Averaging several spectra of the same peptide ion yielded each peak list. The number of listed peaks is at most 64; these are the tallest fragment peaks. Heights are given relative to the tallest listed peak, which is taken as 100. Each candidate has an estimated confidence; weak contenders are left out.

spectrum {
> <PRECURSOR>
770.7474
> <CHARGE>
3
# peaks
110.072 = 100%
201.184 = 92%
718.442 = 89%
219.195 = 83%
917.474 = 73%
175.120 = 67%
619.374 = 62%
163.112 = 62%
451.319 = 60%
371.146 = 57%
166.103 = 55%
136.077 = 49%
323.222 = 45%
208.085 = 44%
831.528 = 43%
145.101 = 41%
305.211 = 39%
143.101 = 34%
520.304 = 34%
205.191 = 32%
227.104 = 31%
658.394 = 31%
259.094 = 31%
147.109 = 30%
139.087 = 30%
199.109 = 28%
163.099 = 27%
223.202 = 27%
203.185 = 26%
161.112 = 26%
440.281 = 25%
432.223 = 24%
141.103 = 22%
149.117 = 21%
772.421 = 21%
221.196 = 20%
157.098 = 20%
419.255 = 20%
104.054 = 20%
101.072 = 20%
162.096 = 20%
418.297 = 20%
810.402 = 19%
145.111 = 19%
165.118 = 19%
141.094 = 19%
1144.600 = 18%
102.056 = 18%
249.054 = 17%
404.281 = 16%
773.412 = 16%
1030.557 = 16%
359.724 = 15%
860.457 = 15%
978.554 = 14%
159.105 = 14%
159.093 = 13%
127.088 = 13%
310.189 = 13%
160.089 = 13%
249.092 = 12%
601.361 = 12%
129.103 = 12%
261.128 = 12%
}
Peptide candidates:
1. (itraq8)-NTVVIM(ox)TSNLGSDLIQER | 99%
Mods: an iTRAQ 8-plex tag on the N-terminus and oxidation on M6; Molecular formula: C90[13C]7H168N27[15N]O34S; Monoisotopic mass: 2309.2204 Da; Cleavages seen: 14 of 17; Protein match: Chaperone protein ClpB (clpB, P63284); Position in protein: 711-728
Interpreted peaks: Q immonium 101.072 | E immonium 102.056 | M immonium 104.054 | y1 175.120 | intact tag 305.211 | b1 419.255 | y3 432.223 | b2 520.304 | b3-H2O 601.361 | b3 619.374 | y5 658.394 | b4 718.442 | y6 773.412 | b5 831.528 | y7 860.457 | y8 917.474 | b6 978.554 | y9 1030.557 | y10 1144.600

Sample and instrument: Species of origin: Escherichia coli. Peptide fragmentation: HCD.